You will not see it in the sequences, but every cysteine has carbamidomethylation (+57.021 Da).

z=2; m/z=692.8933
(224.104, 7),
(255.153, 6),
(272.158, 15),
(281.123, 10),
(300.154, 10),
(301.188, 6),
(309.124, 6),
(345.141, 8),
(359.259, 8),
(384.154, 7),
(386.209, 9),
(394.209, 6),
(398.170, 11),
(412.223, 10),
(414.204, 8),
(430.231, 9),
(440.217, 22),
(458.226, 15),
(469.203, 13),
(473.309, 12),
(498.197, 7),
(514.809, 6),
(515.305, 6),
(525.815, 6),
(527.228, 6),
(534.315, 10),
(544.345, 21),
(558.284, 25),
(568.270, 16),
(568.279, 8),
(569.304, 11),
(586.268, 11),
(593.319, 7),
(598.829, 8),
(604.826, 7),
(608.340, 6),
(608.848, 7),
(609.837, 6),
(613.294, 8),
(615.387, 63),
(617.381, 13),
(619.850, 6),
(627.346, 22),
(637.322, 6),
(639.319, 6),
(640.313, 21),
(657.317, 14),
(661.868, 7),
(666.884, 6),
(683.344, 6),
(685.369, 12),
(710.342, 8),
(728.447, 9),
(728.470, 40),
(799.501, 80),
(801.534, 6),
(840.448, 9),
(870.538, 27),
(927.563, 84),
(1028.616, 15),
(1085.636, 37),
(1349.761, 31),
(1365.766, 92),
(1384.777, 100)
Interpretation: LGEGTGAALAANIVK
Confidence in the match: 99%
Modified residues: none
Formula: C60H105N17O20
Precursor mass error: -0.1 ppm
Bonds covered: 10 of 14
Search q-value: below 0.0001
Source protein: Nicotinate-nucleotide--dimethylbenzimidazole phosphoribosyltransferase (cobT, Q57DN9)
Precursor neutral mass: 1383.772 Da
Stretches of unproven order: L1-E3, I13-K15
Interpreted peaks: 1384.777 precursor, 927.563 y10, 799.501 y8, 615.387 y6, 728.470 y7, 1085.636 y12, 870.538 y9, 440.217 b5-H2O, 627.346 y14-H2O++, 544.345 y5, 568.270 b7-H2O, 1028.616 y11, 458.226 b5, 272.158 a3, 657.317 b8, 473.309 y4, 300.154 b3, 534.315 y12-H2O++, 430.231 a5, 345.141 internal-GEGT, 359.259 y3, 598.829 y13-H2O++, 514.809 y11++, 639.319 b8-H2O

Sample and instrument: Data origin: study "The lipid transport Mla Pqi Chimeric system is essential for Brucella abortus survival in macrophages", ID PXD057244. The sample material stems from Brucella abortus. Sample conditions: material: cell lysate; extract: Strep-tag affinity pull-down of MpcA (MagStrep XT beads). The protease used was trypsin. What were the spectra measured on? timsTOF Pro.